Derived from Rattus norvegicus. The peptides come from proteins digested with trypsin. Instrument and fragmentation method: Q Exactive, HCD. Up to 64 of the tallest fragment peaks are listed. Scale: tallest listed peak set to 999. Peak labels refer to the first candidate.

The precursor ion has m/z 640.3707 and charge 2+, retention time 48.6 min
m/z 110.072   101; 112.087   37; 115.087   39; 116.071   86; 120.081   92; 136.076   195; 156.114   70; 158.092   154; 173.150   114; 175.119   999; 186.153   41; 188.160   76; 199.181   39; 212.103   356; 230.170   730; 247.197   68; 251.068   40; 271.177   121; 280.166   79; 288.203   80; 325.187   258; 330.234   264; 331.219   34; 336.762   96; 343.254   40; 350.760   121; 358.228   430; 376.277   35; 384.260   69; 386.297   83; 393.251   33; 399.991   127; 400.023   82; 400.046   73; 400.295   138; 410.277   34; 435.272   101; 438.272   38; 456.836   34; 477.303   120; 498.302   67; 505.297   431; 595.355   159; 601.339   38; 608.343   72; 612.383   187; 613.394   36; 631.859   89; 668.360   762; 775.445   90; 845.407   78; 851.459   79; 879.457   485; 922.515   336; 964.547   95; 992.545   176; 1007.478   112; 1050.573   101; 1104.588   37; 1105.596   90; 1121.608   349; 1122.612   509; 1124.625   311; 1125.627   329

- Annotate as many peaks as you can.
  - 175.12: y1 +R
- 288.20: y2 +I
- 612.38: y5 +PNL
- 775.45: y6 +Y
- 922.52: y7 +F
- 358.23: b1 +(tmt)-Q
- 505.30: b2 +F
- 668.36: b3 +Y
- 879.46: b5 +PN
- 992.55: b6 +L
- 158.09: y1-NH3
- 271.18: y2-NH3
- 384.26: y3-NH3
- 498.30: y4-NH3
- 595.36: y5-NH3
- 330.23: a1
- 477.30: a2
- 851.46: a5
- 964.55: a6
- 631.86: p-NH3²⁺
- 212.10: internal-PN
- 325.19: internal-PNL
- 438.27: internal-PNLI
- 112.09: imm. R-NH3
- 120.08: imm. F
- 136.08: imm. Y
- 230.17: cleaved tag

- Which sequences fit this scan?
  1. (tmt)-QFYPNLIR [very high]

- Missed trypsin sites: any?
  Zero missed sites.

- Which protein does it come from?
  Methanethiol oxidase (Selenbp1, Q8VIF7), residues 412 to 419.

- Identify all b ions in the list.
  b1, b2, b3, b5 and b6.